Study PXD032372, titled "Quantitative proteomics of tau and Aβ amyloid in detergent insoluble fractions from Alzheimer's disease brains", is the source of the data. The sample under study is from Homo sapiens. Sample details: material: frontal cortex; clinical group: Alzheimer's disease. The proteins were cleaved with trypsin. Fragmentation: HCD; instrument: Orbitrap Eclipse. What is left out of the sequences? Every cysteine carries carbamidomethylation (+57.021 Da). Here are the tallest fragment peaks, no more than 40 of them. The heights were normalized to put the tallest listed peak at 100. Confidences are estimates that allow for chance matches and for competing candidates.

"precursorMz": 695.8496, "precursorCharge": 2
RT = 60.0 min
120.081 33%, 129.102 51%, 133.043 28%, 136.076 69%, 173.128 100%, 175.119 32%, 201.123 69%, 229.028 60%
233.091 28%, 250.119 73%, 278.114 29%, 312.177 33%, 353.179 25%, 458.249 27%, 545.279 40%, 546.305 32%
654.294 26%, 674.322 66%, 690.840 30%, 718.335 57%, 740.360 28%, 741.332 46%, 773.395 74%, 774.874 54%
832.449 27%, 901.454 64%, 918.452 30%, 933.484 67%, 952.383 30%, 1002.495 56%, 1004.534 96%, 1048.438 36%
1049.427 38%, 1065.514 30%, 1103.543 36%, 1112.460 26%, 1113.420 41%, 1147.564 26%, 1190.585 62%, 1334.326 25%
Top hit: SLSTTQVESPWR - 99%
Formula: C60H95N17O21; Error: -3.0 ppm; Explained intensity: 35%; Bond coverage: 9 of 11; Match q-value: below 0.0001; Neutral mass: 1389.685 Da; Residues whose order the peaks leave open: S1-L2, P10-W11
Peak labels: 173.128 (a2), 175.119 (y1), 201.123 (b2), 458.249 (y3), 545.279 (y4), 674.322 (y5), 773.395 (y6), 901.454 (y7), 1002.495 (y8), 1103.543 (y9), 1190.585 (y10)